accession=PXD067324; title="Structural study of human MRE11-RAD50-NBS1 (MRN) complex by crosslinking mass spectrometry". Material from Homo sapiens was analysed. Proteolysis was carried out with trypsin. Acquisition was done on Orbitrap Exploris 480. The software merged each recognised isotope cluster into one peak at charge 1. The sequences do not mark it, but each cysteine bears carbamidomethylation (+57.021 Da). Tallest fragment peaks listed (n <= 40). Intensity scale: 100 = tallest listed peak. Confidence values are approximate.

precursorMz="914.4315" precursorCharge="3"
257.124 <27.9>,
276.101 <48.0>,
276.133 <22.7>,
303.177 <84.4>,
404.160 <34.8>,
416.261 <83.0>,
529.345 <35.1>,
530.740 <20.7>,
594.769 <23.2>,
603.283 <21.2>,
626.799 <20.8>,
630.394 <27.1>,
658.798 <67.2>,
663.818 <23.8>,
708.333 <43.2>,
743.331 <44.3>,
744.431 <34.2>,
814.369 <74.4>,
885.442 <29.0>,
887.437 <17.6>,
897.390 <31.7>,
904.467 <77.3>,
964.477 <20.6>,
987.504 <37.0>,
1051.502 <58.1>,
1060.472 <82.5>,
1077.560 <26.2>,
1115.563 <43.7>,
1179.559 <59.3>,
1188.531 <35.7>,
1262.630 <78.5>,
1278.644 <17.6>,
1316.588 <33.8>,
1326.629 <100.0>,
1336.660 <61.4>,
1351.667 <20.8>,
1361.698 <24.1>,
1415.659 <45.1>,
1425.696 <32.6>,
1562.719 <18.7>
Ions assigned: 1326.629 is y10, 303.177 is y2, 416.261 is y3, 1060.472 is b9, 1262.630 is y10-CH4SO, 904.467 is y7, 814.369 is b7, 658.798 is b11++, 1179.559 is y9, 1051.502 is y8, 276.101 is internal M[+15.9949]Q, 1415.659 is b12, 743.331 is b6, 1115.563 is y9-CH4SO, 708.333 is b12++, 987.504 is y8-CH4SO, 1188.531 is b10, 529.345 is y4, 404.160 is internal M[+15.9949]QQ, 744.431 is y6, 1316.588 is b11, 1425.696 is y11, 257.124 is internal QQ, 630.394 is y5, 1361.698 is y11-CH4SO, 663.818 is y10++, 594.769 is b10++, 276.133 is internal FQ, 1351.667 is b12-CH4SO, 530.740 is b9++, 1562.719 is b13, 887.437 is y7-NH3
Possible identities:
- DDLRQDAVM[+15.9949]QQVFQM[+15.9949]CNTLLQR 99%
Modifications: oxidation on M9 and oxidation on M15 | Monoisotopic mass: 2740.2731 Da | Precursor mass error: -0.2 ppm | Share of listed intensity explained: 86% | Bonds covered: 14 of 21 | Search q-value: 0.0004 | Neutral mass: 2740.273 Da | Residues the ladder does not order: D1-D6, V8-M9, Q21-R22